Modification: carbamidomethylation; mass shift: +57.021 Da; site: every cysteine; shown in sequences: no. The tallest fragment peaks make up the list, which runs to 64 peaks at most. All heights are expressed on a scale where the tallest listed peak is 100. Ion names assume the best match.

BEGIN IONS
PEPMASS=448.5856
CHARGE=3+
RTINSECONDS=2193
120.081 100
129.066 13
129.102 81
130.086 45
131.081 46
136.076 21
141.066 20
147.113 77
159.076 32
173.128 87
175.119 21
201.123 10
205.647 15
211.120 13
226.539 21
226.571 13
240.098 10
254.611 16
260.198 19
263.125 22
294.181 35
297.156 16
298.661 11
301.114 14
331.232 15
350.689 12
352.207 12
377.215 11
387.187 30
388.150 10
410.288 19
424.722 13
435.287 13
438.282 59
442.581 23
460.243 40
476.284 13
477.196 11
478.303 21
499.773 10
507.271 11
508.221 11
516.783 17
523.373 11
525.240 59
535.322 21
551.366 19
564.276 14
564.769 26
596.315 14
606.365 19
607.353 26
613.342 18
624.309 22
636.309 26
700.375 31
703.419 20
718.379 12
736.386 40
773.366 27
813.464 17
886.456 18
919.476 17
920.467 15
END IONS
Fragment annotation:
ion	m/z
imm F	120.081
y1-H2O	129.102
y1-NH3	130.086
y1	147.113
b2-NH3	240.098
b4-NH3^2+	263.125
y2	294.181
int PAGA	297.156
y7^2+	352.207
b8-H2O^2+	424.722
p-H2O^3+	442.581
b9-H2O^2+	460.243
y4	478.303
b10-H2O^2+	516.783
b4-NH3	525.240
y5	535.322
y6	606.365
b5-NH3	624.309
y7	703.419
b9-H2O	919.476
b9-NH3	920.467
Matches:
#1 QQERVPAGAIFK (confidence 99%)
Mods: none
Chemical formula: C60H98N18O17
Precursor mass error: -0.6 ppm
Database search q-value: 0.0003
From protein: CRISPR system Cms endoribonuclease Csm3 (Ferpe_1552, H9UDM6)
Species: Fervidobacterium pennivorans
Further peaks fit a co-eluting peptide: TVQMIHENFAR, 3+, precursor 449.23. Ions: y1 175.119, b2 201.123, y4 507.271, y5 636.309, y6 773.366, y7 886.456

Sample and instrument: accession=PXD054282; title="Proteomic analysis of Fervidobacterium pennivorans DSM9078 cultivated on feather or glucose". Source species: Fervidobacterium pennivorans DSM 9078. Cleaved with trypsin. What were the spectra measured on? Orbitrap Exploris 480.